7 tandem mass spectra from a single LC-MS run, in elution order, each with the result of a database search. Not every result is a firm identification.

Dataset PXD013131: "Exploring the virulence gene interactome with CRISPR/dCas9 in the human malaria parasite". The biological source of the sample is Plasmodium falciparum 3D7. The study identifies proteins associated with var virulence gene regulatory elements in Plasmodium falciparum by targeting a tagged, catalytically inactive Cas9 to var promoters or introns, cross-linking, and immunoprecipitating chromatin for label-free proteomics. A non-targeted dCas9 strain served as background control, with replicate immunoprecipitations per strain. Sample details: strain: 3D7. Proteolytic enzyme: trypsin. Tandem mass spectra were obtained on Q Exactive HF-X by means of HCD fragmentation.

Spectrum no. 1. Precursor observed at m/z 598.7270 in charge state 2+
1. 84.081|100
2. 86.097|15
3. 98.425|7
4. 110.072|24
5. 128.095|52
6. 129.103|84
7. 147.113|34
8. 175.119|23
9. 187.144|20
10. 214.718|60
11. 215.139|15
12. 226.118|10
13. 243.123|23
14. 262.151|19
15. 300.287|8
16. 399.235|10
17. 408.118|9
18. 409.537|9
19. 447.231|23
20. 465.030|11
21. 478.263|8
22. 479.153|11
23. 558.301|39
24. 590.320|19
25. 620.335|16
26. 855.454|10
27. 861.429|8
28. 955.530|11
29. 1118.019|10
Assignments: none
Proposed sequence: unassigned

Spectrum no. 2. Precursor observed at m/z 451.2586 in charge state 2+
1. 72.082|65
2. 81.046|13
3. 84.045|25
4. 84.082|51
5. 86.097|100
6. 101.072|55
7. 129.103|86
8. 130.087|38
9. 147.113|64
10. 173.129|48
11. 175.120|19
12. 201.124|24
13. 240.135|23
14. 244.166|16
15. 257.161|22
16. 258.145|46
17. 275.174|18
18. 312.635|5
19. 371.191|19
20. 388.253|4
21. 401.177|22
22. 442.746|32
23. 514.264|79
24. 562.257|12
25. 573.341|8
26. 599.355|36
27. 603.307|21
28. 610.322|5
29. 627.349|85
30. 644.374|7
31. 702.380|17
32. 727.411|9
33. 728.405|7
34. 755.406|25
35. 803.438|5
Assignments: {"147.113": "y1", "275.174": "y2", "388.253": "y3", "401.177": "b3", "514.264": "b4", "627.349": "b5", "755.406": "b6", "129.103": "y1-H2O", "130.087": "y1-NH3", "257.161": "y2-H2O", "258.145": "y2-NH3", "610.322": "b5-NH3", "599.355": "a5", "727.411": "a6", "442.746": "p-NH3++", "84.045": "imm. E-H2O", "84.082": "imm. K-NH3", "86.097": "imm. L/I", "101.072": "imm. Q"}
Proposed sequence: RDEIIQK - likely

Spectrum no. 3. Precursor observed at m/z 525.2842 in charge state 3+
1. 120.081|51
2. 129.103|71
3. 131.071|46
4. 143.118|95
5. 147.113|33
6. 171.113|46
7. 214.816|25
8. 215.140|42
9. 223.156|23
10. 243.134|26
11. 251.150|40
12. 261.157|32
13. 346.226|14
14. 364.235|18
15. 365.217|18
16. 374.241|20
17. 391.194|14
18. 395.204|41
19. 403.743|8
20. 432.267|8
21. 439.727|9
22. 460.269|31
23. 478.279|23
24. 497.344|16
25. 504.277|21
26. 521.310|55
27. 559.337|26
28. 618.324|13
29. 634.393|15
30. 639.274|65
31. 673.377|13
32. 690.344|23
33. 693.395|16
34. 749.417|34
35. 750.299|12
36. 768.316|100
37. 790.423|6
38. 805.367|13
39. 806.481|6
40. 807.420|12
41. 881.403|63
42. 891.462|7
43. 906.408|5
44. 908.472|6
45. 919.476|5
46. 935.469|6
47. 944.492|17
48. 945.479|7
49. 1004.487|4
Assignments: {"147.113": "y1", "261.157": "y2", "374.241": "y3", "521.310": "y4", "693.395": "y6", "251.150": "b2", "364.235": "b3", "478.279": "b4", "129.103": "y1-H2O", "891.462": "y8-NH3", "346.226": "b3-H2O", "460.269": "b4-H2O", "223.156": "a2", "120.081": "imm. F"}
Proposed sequence: HLLNTSTNTAFLNK - near certain

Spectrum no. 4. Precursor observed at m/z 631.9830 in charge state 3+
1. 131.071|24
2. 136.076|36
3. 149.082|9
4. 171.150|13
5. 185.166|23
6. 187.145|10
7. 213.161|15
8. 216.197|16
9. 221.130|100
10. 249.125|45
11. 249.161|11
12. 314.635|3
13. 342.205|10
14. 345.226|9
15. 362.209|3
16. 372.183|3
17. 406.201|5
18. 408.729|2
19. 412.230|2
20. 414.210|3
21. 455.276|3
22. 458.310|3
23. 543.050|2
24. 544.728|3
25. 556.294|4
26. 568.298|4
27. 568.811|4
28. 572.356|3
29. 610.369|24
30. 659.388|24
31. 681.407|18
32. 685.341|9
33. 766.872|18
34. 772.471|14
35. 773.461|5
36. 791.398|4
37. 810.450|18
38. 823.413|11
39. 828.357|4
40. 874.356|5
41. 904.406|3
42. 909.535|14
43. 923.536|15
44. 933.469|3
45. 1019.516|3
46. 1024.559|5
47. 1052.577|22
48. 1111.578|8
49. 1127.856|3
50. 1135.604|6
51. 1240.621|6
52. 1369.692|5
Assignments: {"345.226": "y3", "458.310": "y4", "572.356": "y5", "659.388": "y6", "772.471": "y7", "909.535": "y8", "1024.559": "y9", "1111.578": "y10", "556.294": "y10++", "1240.621": "y11", "1369.692": "y12", "685.341": "y12++", "766.872": "y13++", "823.413": "y14++", "249.125": "b2", "362.209": "b3", "221.130": "a2", "406.201": "int(IYE)", "136.076": "imm. Y"}
Proposed sequence: TFIYEESDHLSNIGLR - near certain

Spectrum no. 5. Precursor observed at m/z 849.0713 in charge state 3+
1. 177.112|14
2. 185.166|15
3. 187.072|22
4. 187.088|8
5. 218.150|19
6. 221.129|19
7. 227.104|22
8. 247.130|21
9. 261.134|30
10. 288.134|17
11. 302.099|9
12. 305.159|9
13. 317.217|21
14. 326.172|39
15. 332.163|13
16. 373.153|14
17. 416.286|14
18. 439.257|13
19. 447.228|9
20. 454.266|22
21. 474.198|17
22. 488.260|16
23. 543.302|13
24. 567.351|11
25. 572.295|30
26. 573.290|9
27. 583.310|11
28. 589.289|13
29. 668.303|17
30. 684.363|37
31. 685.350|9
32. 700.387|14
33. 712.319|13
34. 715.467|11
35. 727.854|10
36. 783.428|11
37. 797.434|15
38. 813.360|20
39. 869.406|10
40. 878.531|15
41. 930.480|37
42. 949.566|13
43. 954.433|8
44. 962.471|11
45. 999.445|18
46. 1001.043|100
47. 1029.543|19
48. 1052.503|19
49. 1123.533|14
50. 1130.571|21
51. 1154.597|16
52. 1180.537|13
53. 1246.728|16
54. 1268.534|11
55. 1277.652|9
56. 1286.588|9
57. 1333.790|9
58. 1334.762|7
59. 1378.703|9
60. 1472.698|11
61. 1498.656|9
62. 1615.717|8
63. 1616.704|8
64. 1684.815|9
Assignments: none
Proposed sequence: no confident match

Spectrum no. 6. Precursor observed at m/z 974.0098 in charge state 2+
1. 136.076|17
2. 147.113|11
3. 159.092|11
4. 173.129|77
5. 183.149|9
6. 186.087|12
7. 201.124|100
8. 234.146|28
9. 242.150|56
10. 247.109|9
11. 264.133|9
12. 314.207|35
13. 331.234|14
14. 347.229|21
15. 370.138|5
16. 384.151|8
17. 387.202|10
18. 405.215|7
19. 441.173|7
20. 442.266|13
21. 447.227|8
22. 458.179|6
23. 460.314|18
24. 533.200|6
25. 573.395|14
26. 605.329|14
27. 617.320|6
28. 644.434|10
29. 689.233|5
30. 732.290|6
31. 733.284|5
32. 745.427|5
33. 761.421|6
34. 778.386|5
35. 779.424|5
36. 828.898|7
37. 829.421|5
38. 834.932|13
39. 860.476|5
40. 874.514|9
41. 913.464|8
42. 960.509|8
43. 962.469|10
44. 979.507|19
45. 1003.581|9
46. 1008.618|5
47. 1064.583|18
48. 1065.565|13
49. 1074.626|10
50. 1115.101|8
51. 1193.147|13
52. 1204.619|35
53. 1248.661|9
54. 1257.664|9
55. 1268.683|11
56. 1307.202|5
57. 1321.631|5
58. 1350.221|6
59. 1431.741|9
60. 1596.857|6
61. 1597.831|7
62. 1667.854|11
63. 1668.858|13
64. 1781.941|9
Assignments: none
Proposed sequence: none found

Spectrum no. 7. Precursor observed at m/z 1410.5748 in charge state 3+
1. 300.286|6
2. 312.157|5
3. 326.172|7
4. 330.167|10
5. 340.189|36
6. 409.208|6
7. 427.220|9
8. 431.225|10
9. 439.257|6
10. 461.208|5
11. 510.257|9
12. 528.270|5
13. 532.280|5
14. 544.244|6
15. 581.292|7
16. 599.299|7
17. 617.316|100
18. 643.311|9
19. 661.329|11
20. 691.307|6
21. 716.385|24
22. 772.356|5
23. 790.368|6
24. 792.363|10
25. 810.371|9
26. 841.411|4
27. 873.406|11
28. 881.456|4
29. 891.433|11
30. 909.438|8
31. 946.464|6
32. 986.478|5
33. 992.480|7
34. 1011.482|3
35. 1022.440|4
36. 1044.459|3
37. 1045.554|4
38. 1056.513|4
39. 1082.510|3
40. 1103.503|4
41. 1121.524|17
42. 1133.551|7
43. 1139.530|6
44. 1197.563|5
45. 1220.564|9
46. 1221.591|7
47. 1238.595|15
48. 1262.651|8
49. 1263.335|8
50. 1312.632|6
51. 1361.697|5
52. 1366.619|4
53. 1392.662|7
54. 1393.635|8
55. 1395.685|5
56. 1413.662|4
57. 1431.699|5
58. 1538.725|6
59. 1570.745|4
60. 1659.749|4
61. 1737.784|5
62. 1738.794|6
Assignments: none
Proposed sequence: none found